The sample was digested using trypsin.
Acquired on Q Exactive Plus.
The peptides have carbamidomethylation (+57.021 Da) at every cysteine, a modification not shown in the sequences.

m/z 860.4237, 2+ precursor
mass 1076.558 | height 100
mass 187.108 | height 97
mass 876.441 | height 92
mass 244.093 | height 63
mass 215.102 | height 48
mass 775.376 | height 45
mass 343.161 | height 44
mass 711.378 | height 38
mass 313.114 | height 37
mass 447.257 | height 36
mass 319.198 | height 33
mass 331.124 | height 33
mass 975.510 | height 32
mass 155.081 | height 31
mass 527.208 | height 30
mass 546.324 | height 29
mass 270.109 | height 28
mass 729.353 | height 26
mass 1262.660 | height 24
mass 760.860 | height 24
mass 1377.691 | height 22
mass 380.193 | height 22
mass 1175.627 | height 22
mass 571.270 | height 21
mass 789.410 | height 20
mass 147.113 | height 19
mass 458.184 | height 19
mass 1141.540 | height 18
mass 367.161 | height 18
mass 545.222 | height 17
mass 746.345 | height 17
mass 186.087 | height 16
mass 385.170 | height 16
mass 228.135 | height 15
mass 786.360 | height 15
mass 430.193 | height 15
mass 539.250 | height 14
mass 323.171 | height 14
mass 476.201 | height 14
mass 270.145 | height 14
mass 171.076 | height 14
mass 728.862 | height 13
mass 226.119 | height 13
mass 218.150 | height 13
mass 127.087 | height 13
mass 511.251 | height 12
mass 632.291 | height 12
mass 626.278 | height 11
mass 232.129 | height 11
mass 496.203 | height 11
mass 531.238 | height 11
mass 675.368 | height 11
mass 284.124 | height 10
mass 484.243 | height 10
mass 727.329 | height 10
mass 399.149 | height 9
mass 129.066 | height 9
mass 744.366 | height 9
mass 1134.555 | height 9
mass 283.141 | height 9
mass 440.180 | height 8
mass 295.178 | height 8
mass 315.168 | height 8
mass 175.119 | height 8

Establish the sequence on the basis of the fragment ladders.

Precursor neutral mass is 1718.833 Da (m/z 860.4237, charge state 2+).

Series: y; read from: C-terminus; start: water plus a proton (19.018):
y1 147.113: +128.095 = K
y2 218.150: +71.037 = A
y3 319.198: +101.048 = T
y4 447.257: +128.059 = Q
y5 546.324: +99.067 = V
y6 675.368: +129.044 = E
y7 789.410: +114.042 = N
y8 876.441: +87.031 = S
y9 975.510: +99.069 = V
y10 1076.558: +101.048 = T
y11 1175.627: +99.069 = V
y12 1262.660: +87.033 = S
y13 1377.691: +115.031 = D
From the last y ion to the intact peptide (MH+): 342.15 = a gap, not read here

b ladder (N-terminus first), start = proton (1.007):
b2 215.102: +214.095 = a gap, perhaps D + V
b3 343.161: +128.059 = Q
b4 458.184: +115.023 = D
b5 545.222: +87.038 = S

Together the steps give [gap 214.095]QDSVTVSNEVQTAK, with each open stretch written as its mass.

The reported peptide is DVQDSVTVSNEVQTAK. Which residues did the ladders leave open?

Gap 214.095 -> DV (214.095)
Peptide mass: 1718.832 Da (calculated).

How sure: 99%
Peak labels:
mz,ion
147.113,y_1
218.150,y_2
319.198,y_3
447.257,y_4
546.324,y_5
675.368,y_6
789.410,y_7
876.441,y_8
975.510,y_9
1076.558,y_10
1175.627,y_11
1262.660,y_12
1377.691,y_13
215.102,b_2
343.161,b_3
458.184,b_4
545.222,b_5
744.366,y_14-H2O^2
440.180,b_4-H2O
527.208,b_5-H2O
626.278,b_6-H2O
727.329,b_7-H2O
187.108,a_2
315.168,a_3
430.193,a_4
228.135,internal VQ
244.093,internal QD
313.114,internal QDS-H2O
331.124,internal QDS